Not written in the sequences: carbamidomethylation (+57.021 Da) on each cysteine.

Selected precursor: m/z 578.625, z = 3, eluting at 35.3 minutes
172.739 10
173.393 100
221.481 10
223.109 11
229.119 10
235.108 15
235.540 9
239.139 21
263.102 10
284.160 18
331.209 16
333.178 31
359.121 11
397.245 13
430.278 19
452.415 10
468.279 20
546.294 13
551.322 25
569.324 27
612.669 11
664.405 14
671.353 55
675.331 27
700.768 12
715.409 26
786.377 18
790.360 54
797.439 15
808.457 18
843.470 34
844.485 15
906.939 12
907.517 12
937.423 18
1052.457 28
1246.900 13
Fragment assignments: {"284.160": "b3", "333.178": "y3", "359.121": "DEN internal", "397.245": "b4", "468.279": "b5", "546.294": "y5", "551.322": "b6-H2O", "569.324": "b6", "664.405": "b7-H2O", "675.331": "y6", "790.360": "y7", "797.439": "b8", "937.423": "y8", "1052.457": "y9"}
Possible peptides: {"SPVIATIDFDENVDAK": "very high, 99%"}
Modifications: none; Calculated mass: 1732.8519 Da; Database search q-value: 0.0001; Protein: Phosphoserine aminotransferase (serC, A0A0D8FYL1); Protein positions: 306-321; Protein's organism: Ferrimicrobium acidiphilum; Stretches of unproven order: S1-V3, N12-V13, D14-K16

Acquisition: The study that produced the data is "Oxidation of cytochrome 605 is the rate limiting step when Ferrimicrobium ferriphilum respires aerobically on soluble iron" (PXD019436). Derived from Ferrimicrobium acidiphilum DSM 19497. Conditions of this sample: run type: fraction series; strain: DSM 19497; material: cells; fraction: basic reverse phase fraction 06. The protease used was trypsin. Peptides were fragmented with HCD and the spectra were recorded on Orbitrap Fusion.